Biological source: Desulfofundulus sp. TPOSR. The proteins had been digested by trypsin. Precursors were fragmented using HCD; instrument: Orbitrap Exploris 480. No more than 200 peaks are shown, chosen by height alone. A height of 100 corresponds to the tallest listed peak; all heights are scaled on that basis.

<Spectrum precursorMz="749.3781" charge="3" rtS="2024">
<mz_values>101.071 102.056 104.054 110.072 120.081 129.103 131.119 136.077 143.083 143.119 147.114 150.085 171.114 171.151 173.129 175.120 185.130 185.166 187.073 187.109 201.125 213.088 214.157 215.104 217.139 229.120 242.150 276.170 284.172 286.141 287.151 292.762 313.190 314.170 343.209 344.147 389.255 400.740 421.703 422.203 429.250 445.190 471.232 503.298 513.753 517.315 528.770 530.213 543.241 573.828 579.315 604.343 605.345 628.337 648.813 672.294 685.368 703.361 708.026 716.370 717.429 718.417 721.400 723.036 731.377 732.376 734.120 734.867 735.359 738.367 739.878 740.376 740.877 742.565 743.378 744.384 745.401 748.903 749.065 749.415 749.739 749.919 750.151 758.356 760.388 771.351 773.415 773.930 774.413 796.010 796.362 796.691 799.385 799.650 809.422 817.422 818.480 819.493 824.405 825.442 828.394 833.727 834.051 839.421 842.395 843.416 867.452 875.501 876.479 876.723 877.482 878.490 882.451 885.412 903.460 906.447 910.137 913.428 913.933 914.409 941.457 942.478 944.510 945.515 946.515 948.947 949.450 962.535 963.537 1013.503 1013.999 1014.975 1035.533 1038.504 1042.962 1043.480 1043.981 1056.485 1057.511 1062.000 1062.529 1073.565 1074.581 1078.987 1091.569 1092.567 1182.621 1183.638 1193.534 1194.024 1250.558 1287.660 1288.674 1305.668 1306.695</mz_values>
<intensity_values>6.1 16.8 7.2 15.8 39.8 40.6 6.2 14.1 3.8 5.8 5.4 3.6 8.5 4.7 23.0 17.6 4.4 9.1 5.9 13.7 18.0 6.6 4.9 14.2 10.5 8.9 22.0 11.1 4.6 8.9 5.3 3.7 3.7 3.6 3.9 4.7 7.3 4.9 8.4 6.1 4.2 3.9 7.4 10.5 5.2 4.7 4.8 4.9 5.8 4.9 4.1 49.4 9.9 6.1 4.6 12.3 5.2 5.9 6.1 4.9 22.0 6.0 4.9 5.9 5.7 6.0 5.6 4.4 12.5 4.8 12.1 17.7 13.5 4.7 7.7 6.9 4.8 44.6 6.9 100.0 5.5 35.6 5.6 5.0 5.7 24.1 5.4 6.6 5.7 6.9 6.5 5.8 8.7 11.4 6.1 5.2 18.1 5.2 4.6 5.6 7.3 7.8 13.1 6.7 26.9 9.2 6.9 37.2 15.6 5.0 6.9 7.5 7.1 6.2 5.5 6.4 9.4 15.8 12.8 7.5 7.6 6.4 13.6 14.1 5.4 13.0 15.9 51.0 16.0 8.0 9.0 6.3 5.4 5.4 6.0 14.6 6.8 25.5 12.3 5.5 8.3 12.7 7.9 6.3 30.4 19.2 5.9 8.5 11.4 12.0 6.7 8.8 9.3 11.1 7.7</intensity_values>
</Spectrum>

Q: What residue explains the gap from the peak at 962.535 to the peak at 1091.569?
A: The gap equals 129.034 and corresponds to glutamate (E), which has a residue mass of 129.043.

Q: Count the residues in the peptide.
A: 21 residues.

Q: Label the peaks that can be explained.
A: 175.12 = y1 | 276.17 = y2 | 389.26 = y3 | 503.30 = y4 | 604.34 = y5 | 717.43 = y6 | 818.48 = y7 | 875.50 = y8 | 962.54 = y9 | 1091.57 = y10 | 1305.67 = y12 | 242.15 = b2 | 543.24 = b5 | 672.29 = b6 | 771.35 = b7 | 842.40 = b8 | 941.46 = b9 | 1056.49 = b10 | 400.74 = y7-H2O++ | 429.25 = y8-H2O++ | 944.51 = y9-H2O | 945.52 = y9-NH3 | 1073.57 = y10-H2O | 1287.66 = y12-H2O | 214.16 = a2 | 743.38 = p-H2O+++ | 286.14 = internal AVD | 314.17 = internal VDV | 344.15 = internal DEV | 101.07 = Imm-Q | 102.06 = Imm-E | 605.35 = y5 M+1 | 946.52 = y9-NH3 M+1 | 963.54 = y9 M+1 | 1092.57 = y10 M+1 | 1288.67 = y12-H2O M+1

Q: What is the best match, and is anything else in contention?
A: IQEGDEVAVDVESGTITNLTR, almost certain, 99%

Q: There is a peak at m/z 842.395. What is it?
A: m/z: 842.395 | Ion: b8 | Description: the first 8 residues (IQEGDEVA), charge 1+

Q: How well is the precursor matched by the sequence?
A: +2.3 ppm, based on a calculated m/z of 749.3764.

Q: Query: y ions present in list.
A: y1, y2, y3, y4, y5, y6, y7, y8, y9, y10 and y12.

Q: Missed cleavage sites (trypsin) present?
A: The peptide contains none.